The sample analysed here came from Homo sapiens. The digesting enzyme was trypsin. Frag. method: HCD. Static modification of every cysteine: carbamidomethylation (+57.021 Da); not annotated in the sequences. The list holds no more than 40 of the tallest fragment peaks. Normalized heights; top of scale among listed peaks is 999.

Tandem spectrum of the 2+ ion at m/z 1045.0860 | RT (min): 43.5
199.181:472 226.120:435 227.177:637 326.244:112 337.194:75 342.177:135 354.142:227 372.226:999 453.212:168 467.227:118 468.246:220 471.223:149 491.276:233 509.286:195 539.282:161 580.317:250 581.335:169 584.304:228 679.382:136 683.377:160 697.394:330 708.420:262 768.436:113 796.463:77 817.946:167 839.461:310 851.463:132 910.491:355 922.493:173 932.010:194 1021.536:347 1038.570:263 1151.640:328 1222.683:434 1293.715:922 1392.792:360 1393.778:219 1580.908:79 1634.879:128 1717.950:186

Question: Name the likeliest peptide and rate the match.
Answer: IIVEGGGAVAALQAMKAHPQK
Conf.: confident

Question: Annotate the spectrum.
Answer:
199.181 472 a2
226.120 435 PQ internal
227.177 637 b2
326.244 112 b3
337.194 75 unknown
342.177 135 unknown
354.142 227 unknown
372.226 999 y3
453.212 168 unknown
467.227 118 unknown
468.246 220 unknown
471.223 149 unknown
491.276 233 y4-H2O
509.286 195 y4
539.282 161 unknown
580.317 250 y5
581.335 169 unknown
584.304 228 unknown
679.382 136 b8-H2O
683.377 160 unknown
697.394 330 b8
708.420 262 y6
768.436 113 unknown
796.463 77 b9
817.946 167 y17^2
839.461 310 y7
851.463 132 unknown
910.491 355 y8
922.493 173 unknown
932.010 194 y19^2
1021.536 347 y9-NH3
1038.570 263 y9
1151.640 328 y10
1222.683 434 y11
1293.715 922 y12
1392.792 360 y13
1393.778 219 unknown
1580.908 79 b17
1634.879 128 y17
1717.950 186 b18

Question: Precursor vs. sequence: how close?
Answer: Since the calculated m/z is 1045.0830, the error works out to +2.9 ppm.

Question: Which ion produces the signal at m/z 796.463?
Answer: The peak at m/z 796.463 is the ion b9, which here means the first 9 residues (IIVEGGGAV), charge 1+.